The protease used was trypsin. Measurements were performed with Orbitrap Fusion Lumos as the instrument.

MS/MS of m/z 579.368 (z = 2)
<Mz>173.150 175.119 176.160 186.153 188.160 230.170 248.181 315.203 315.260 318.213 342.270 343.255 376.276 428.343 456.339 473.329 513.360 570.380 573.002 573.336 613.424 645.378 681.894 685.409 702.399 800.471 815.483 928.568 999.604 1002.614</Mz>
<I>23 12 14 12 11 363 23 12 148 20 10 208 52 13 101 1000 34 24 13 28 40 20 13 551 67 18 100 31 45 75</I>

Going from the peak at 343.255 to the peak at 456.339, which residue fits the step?
The observed gap, 113.084, agrees with the residue mass of leucine or isoleucine (L/I), 113.084.

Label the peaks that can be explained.
376.276: y1, 473.329: y2, 645.378: y4, 702.399: y5, 815.483: y6, 343.255: b1, 456.339: b2, 513.360: b3, 570.380: b4, 685.409: b5, 315.260: a1, 428.343: a2, 230.170: whole tag

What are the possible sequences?
(+229.16)-ILGGDPK(+229.16)
Confidence: 99%

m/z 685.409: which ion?
m/z: 685.409 | Ion: b5 | Description: the first 5 residues (ILGGD), charge 1+

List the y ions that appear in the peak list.
y1, y2, y4, y5 and y6.

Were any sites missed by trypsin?
No, none.